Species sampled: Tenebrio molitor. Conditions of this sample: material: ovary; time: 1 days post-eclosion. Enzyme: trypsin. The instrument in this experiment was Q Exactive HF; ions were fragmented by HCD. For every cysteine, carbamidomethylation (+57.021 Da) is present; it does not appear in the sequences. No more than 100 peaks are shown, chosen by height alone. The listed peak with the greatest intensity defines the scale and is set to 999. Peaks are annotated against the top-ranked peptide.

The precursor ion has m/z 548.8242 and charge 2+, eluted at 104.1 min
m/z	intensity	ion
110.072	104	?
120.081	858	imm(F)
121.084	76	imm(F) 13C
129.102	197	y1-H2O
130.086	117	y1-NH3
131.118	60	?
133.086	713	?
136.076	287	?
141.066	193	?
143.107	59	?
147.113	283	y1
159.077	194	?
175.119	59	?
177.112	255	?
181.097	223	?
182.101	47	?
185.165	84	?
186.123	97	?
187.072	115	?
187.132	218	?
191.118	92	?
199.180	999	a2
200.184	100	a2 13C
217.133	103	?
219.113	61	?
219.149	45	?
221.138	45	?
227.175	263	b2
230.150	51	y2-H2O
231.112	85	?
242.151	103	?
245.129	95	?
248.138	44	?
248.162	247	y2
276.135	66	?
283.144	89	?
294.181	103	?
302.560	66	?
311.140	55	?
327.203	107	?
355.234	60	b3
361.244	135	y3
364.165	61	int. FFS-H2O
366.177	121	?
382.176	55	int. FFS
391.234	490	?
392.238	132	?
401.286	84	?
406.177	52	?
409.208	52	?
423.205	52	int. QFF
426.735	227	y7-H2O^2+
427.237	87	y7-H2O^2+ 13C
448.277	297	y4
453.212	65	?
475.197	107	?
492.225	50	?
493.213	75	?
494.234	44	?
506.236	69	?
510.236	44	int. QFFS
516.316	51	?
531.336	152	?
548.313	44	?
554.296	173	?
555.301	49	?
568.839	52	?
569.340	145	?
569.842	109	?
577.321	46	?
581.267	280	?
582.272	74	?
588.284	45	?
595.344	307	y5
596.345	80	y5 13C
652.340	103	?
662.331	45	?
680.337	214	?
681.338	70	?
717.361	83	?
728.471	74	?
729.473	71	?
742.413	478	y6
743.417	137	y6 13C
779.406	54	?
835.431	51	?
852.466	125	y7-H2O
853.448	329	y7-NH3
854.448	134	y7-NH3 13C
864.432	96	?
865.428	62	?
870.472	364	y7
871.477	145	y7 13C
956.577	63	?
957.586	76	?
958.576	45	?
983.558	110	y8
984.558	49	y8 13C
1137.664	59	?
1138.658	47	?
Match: LLQFFSLTK, 99%
Chemical formula: C54H85N11O13
Precursor mass error: +0.9 ppm
Share of listed intensity explained: 46%
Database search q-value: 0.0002
Observed mass: 1095.634 Da
Order taken from the database: none